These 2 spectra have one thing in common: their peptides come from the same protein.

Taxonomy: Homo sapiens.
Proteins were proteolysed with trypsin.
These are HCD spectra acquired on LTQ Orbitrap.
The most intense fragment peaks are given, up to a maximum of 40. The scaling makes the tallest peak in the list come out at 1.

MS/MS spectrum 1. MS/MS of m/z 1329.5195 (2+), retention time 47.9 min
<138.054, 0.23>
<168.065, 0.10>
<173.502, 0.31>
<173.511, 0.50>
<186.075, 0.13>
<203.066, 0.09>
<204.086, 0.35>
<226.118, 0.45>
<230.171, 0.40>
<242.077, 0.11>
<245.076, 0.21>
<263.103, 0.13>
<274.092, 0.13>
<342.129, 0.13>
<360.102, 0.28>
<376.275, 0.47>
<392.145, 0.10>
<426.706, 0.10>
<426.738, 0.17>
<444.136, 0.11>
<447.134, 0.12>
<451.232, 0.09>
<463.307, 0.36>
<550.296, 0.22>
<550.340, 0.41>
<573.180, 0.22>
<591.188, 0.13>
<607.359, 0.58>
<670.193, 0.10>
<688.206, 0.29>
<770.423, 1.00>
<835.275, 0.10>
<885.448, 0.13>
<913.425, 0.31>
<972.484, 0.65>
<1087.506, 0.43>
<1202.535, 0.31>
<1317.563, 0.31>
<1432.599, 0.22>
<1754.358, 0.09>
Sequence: DSGSDEDFLMEDDDDSDYGSSK[TMT6plex] (prob. 99%)
Fragment assignments:
203.066: b2
230.171: cleaved tag
242.077: b3-H2O
245.076: DE internal
263.103: DF internal
360.102: DED internal
376.275: y1
392.145: EDF internal
444.136: b5-H2O
447.134: SDED internal
463.307: y2
550.340: y3
573.180: b6-H2O
591.188: b6
607.359: y4
688.206: b7-H2O
770.423: y5
835.275: b8-H2O
885.448: y6
972.484: y7
1087.506: y8
1202.535: y9
1317.563: y10
1432.599: y11

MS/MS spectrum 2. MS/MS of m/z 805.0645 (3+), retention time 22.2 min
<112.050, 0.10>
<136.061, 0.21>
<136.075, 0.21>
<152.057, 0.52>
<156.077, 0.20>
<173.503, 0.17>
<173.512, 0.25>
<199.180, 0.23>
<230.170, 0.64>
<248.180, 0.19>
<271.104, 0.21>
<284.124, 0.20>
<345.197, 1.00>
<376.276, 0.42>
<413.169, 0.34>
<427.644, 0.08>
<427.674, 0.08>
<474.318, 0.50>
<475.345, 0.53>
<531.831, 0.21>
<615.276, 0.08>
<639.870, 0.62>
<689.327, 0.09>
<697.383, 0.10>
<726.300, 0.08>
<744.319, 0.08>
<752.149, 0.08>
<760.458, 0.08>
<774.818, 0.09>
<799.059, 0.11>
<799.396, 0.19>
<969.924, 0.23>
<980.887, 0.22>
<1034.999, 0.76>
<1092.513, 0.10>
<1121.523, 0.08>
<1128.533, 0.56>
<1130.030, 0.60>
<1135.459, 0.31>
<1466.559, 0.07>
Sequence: [TMT6plex]-N[Deamidated]SQEDSEDSEDK[TMT6plex]DVK[TMT6plex] (prob. 99%)
Fragment assignments:
230.170: cleaved tag
345.197: b1
376.276: y1
474.318: y4 2+
475.345: y2
531.831: y5 2+
639.870: y7 2+
689.327: b4
697.383: y8 2+
799.059: precursor-H2O 3+
799.396: precursor-NH3 3+
969.924: b13 2+
1034.999: y14 2+
1135.459: b8
1466.559: b11

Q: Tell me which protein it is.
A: Nuclear ubiquitous casein and cyclin-dependent kinase substrate 1 (NUCKS1, Q9H1E3).

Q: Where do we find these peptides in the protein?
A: NSQEDSEDSEDKDVK (53-67), DSGSDEDFLMEDDDDSDYGSSK (129-150).

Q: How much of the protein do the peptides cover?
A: Residue count: 37 covered of 243 total (15%).